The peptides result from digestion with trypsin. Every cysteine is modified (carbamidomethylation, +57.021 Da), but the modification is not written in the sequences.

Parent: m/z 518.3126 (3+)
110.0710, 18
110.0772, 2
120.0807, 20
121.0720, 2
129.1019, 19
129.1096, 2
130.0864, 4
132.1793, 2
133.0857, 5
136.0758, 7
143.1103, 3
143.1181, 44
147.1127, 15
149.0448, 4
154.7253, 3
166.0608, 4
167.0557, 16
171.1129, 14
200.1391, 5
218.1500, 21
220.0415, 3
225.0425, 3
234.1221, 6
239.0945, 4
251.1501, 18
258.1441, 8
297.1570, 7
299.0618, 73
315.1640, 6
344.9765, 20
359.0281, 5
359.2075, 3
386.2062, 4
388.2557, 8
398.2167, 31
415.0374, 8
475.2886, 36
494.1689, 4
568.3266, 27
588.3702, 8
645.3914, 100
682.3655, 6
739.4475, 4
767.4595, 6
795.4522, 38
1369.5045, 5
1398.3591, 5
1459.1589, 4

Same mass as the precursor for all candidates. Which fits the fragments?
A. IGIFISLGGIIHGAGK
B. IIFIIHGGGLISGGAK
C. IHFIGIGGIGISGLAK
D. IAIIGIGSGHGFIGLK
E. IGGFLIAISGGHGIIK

C, sequence IHFIGIGGIGISGLAK. The b and y ions that match come to 2 for A, 3 for B, 10 for C, 1 for D and 2 for E.

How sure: 99%
Assignments: [(110.07, "imm(H)"), (120.08, "imm(F)"), (129.10, "y1-H2O"), (130.09, "y1-NH3"), (143.12, "IG-CO internal"), (147.11, "y1"), (171.11, "IG internal"), (200.14, "y2-H2O"), (218.15, "y2"), (251.15, "b2"), (258.14, "GIS internal"), (315.16, "GISG internal"), (388.26, "y4"), (398.22, "b3"), (475.29, "y5"), (568.33, "b5"), (588.37, "y6"), (645.39, "y7"), (767.46, "a8"), (795.45, "b8")]